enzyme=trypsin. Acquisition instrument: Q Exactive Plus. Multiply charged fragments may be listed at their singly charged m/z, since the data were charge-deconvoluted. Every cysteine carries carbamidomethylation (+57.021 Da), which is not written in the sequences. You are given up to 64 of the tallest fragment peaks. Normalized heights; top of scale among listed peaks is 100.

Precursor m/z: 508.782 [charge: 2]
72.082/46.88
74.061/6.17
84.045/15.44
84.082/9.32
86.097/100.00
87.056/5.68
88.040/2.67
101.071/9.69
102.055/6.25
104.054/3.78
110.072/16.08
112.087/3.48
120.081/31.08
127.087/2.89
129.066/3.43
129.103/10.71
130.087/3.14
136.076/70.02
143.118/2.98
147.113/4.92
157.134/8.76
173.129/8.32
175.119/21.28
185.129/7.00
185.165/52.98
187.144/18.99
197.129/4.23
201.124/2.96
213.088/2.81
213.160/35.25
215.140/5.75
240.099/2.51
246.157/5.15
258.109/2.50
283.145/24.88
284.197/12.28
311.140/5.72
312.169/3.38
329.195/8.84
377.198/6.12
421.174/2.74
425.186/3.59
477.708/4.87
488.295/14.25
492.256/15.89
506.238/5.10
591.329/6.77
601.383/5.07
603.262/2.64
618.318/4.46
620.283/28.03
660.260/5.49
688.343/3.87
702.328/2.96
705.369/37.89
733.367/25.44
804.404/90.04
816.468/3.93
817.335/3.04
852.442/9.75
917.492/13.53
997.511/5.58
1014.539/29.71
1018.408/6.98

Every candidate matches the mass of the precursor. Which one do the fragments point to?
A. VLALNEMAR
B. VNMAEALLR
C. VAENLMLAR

Which one? A, VLALNEMAR. The b and y ions that match come to 10 for A, 2 for B and 3 for C.

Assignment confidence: confident, 99%
Fragment matches:
- immonium V, 72.082
- immonium E-H2O, 84.045
- immonium L/I, 86.097
- immonium N, 87.056
- immonium E, 102.055
- immonium M, 104.054
- immonium R-NH3, 112.087
- int. LA-CO, 157.134
- y1, 175.119
- int. LA, 185.129
- a2, 185.165
- b2, 213.160
- y2, 246.157
- b3, 284.197
- y3, 377.198
- y4, 506.238
- y5-NH3, 603.262
- y5, 620.283
- y6, 733.367
- y7, 804.404
- y8, 917.492